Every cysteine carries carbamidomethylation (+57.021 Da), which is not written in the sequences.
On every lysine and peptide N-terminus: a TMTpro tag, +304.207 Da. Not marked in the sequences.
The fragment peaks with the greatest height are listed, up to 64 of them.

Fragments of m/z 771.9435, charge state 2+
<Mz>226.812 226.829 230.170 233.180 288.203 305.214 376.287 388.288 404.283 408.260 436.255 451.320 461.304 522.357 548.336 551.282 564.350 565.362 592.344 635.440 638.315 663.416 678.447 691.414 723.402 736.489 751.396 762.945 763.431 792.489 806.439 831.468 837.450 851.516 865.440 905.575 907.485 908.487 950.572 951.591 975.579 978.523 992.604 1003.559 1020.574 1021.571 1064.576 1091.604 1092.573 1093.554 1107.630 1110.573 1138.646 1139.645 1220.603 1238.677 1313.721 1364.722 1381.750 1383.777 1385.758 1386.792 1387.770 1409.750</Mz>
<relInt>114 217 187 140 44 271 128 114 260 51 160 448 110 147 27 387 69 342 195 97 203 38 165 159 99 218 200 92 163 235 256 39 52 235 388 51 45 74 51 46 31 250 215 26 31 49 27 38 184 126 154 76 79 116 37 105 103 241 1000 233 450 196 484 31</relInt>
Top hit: MDSLNLNK
Estimated probability: 99%
Modified residues: only the fixed ones
Theoretical neutral mass: 1541.8733 Da
Share of listed intensity explained: 40%
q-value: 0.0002
Measured neutral mass: 1541.872 Da
Residues whose order the peaks leave open: none
Ion assignments: cleaved tag = 305.214, a1 = 408.260, b1 = 436.255, y1 = 451.320, y2-NH3 = 548.336, b2 = 551.282, y2 = 565.362, b3 = 638.315, y3 = 678.447, a4 = 723.402, b4 = 751.396, precursor-H2O 2+ = 762.945, precursor-NH3 2+ = 763.431, y4 = 792.489, a5 = 837.450, b5 = 865.440, y5 = 905.575, y6-NH3 = 975.579, b6 = 978.523, y6 = 992.604, a7 = 1064.576, b7 = 1092.573, y7 = 1107.630

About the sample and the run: Cleavage enzyme: trypsin. Mass spectrometer used: Orbitrap Fusion Lumos.